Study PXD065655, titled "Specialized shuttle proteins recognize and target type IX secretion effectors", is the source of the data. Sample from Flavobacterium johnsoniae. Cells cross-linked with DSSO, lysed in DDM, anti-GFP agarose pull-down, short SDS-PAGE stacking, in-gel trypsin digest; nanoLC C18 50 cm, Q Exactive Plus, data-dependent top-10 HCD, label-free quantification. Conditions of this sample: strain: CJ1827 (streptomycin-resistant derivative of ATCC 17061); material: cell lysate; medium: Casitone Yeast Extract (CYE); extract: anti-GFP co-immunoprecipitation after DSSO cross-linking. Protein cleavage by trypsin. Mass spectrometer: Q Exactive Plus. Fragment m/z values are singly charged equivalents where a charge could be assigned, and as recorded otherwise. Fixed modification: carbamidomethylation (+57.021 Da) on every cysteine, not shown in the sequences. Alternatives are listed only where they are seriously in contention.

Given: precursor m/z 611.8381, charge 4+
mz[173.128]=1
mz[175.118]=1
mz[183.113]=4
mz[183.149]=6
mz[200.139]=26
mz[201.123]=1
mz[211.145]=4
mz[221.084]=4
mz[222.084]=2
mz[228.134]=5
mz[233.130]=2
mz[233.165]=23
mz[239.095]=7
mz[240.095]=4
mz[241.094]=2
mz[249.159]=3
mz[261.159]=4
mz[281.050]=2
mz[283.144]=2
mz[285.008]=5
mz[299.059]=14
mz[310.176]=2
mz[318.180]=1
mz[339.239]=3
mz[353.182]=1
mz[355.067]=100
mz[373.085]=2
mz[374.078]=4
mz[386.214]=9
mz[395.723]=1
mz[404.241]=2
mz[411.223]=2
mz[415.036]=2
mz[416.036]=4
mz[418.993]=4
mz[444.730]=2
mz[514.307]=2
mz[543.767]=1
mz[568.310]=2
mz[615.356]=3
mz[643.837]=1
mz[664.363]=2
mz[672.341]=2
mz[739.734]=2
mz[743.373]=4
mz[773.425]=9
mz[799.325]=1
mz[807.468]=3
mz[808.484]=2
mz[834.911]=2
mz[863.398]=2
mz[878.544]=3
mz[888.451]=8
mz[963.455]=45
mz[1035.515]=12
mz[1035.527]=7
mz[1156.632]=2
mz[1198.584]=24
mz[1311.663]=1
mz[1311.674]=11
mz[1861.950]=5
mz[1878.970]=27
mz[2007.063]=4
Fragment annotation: [(175.118, "y1"), (386.214, "y3"), (514.307, "y4"), (615.356, "y5"), (773.425, "y7"), (888.451, "y8"), (444.730, "y8++"), (1035.527, "y9"), (1198.584, "y10"), (1311.674, "y11"), (834.911, "y15++"), (1878.970, "y17"), (2007.063, "y18"), (739.734, "y20+++"), (228.134, "b2"), (1861.950, "y17-NH3"), (1156.632, "y21-H2O++"), (200.139, "a2"), (339.239, "internal PLK"), (568.310, "internal PLGSNV")]
Best match: NLPLKPLGSNVLYFDGTTKPNR (0.99)
Mods: none
Organism: Flavobacterium johnsoniae
Precursor neutral mass: 2443.323 Da